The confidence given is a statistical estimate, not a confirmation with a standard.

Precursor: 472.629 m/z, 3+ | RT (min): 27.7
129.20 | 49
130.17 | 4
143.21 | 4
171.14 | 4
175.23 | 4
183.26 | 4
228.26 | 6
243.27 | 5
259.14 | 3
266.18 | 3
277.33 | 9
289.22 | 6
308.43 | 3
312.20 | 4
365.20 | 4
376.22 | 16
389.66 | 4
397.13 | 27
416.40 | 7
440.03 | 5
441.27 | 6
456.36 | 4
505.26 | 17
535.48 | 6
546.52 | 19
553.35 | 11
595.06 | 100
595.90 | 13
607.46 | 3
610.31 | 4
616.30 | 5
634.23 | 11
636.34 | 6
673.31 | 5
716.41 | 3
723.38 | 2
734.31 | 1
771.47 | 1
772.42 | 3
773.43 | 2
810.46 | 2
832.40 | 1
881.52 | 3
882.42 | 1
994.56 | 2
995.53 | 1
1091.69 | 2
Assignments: y_1 (175.23), y_4 (456.36), y_5 (553.35), y_5(2+) (277.33), y_7 (810.46), y_8 (881.52), y_8(2+) (441.27), y_10 (1091.69), y_10(2+) (546.52), y_11(2+) (595.06), b_5 (535.48), y_11(3+) or y_7-18(2+) (397.13), y_8 isotope (882.42)
Top candidate: VKPPIAEKPPLAR (0.99)
Mods: none
Theoretical neutral mass: 1414.8660 Da
Share of listed intensity explained: 48%
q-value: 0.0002
Protein match: NHS-like protein 2 (Nhsl2, B1AXH1)
Location: 866-878
Neutral mass: 1414.865 Da
Residues whose order the peaks leave open: V1-K2, P4-I5, E7-K8, P10-A12

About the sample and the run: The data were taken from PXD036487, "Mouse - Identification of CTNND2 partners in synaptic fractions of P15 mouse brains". Sample from Mus musculus. Sample conditions: strain: Swiss; material: brain synaptic membrane fraction; time: postnatal day 15. Proteolytic enzyme: trypsin. The instrument in this experiment was Orbitrap Fusion; ions were fragmented by HCD. Fragment masses are of low resolution, good to about 0.5 m/z.